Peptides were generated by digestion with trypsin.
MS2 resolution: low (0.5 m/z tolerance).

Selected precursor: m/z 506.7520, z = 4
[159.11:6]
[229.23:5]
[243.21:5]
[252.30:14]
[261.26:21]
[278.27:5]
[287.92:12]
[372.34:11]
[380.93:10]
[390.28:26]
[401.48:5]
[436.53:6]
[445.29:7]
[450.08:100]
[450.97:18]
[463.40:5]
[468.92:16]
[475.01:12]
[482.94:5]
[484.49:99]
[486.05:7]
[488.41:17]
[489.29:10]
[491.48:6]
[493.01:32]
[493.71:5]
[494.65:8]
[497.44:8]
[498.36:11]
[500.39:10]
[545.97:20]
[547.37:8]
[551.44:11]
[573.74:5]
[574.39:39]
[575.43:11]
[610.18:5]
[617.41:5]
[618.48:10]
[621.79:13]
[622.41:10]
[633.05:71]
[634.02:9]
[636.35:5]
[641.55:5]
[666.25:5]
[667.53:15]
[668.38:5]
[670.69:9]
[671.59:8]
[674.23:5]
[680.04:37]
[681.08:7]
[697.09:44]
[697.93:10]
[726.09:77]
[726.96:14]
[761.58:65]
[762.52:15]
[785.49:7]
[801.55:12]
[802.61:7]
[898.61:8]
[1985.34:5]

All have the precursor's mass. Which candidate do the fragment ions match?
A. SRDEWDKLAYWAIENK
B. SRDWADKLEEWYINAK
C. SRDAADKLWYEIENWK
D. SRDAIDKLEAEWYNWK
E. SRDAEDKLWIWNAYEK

A.

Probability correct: 0.99
Annotated peaks:
484.49 → b11 3+
726.09 → b11 2+
633.05 → b10 2+
761.58 → b12 2+
574.39 → y5
390.28 → y3
261.26 → y2
545.97 → b13 3+ or y9-NH3 2+
488.41 → b4
252.30 → y4 2+
287.92 → y5 2+
551.44 → b9 2+
575.43 → y5 isotope
372.34 → y3-H2O
380.93 → y6 2+
618.48 → y10 2+
159.11 → imm. W
674.23 → b5
243.21 → y2-H2O